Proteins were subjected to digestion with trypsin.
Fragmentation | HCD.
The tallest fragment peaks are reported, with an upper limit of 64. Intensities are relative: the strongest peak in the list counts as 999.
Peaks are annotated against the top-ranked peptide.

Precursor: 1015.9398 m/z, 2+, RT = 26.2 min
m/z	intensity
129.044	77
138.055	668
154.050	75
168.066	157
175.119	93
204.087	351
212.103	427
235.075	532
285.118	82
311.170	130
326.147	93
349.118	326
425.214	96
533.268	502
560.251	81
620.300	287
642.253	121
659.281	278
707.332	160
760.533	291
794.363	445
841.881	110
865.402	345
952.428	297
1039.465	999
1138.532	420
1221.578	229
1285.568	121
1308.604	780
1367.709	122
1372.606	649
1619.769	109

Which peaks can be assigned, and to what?
| m/z | ion |
|---|---|
| 175.119 | y1 |
| 212.103 | int NP |
| 235.075 | b2 |
| 285.118 | b3-CH4SO |
| 311.170 | int PNV |
| 326.147 | int NPN |
| 349.118 | b3 |
| 425.214 | int NPNV |
| 533.268 | y5 |
| 620.300 | y6 |
| 642.253 | b6-NH3 |
| 659.281 | b6 |
| 707.332 | y7 |
| 794.363 | y8 |
| 841.881 | y17 2+ |
| 865.402 | y9 |
| 952.428 | y10 |
| 1039.465 | y11 |
| 1138.532 | y12 |
| 1221.578 | y13-CH4SO |
| 1285.568 | y13 |
| 1308.604 | y14-CH4SO |
| 1372.606 | y14 |

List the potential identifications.
* SM[Oxidation]NPNVSM[Oxidation]VSSASSSPSSSR - 99%

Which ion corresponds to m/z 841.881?
At m/z 841.881 the ion is y17 2+, which denotes the last 17 residues (PNVSMVSSASSSPSSSR), charge 2+.

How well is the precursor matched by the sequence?
We calculate m/z 1015.9413, so the error is -1.5 ppm.

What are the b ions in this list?
b2, b3 and b6.

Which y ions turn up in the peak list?
y1, y5, y6, y7, y8, y9, y10, y11, y12, y13, y14 and y17.